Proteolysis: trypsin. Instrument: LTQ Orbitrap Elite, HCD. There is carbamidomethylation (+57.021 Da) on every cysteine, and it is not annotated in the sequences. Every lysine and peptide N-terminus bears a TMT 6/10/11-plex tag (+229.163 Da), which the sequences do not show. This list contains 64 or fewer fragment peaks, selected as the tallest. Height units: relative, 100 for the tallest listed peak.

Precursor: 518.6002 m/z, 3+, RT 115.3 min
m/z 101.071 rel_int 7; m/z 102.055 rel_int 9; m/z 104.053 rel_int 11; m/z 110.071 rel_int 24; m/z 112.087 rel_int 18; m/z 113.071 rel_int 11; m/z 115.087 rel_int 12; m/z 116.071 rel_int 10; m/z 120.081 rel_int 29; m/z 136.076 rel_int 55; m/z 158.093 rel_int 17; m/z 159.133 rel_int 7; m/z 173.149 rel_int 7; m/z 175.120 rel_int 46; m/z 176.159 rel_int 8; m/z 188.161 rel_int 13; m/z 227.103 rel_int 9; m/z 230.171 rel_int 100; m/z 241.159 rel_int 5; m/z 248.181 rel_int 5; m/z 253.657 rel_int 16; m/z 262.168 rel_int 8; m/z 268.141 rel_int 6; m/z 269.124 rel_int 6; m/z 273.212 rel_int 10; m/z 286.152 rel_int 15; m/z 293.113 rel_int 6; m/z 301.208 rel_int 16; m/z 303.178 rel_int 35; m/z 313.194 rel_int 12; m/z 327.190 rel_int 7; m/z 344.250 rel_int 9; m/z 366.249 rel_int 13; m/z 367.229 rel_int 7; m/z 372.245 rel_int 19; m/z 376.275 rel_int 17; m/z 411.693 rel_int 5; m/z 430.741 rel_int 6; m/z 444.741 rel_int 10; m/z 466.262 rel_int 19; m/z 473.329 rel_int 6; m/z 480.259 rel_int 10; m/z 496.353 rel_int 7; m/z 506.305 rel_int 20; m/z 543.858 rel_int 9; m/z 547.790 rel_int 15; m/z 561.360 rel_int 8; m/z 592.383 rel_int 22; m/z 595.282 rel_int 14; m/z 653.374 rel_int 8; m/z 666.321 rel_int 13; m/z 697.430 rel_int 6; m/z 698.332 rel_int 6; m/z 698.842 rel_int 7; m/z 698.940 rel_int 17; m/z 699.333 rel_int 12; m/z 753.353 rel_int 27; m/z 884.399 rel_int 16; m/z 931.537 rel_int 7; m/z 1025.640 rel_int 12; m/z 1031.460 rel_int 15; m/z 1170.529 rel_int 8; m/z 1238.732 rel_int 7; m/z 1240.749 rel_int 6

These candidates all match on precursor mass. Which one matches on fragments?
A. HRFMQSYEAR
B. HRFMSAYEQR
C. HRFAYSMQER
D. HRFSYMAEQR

Answer: B

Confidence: secure, 99%
Annotated peaks: imm(Q) at 101.071; imm(E) at 102.055; imm(M) at 104.053; imm(H) at 110.071; imm(R-NH3) at 112.087; imm(F) at 120.081; imm(Y) at 136.076; y1-NH3 at 158.093; y1 at 175.120; whole tag at 230.171; b2-NH3++ at 253.657; b2++ at 262.168; y2-NH3 at 286.152; int. YE at 293.113; y2 at 303.178; b3-NH3++ at 327.190; b1 at 367.229; b5++ at 444.741; b6++ at 480.259; b2-NH3 at 506.305; y4 at 595.282; b3-NH3 at 653.374; y5 at 666.321; y6 at 753.353; y7 at 884.399; y8 at 1031.460; y9-NH3 at 1170.529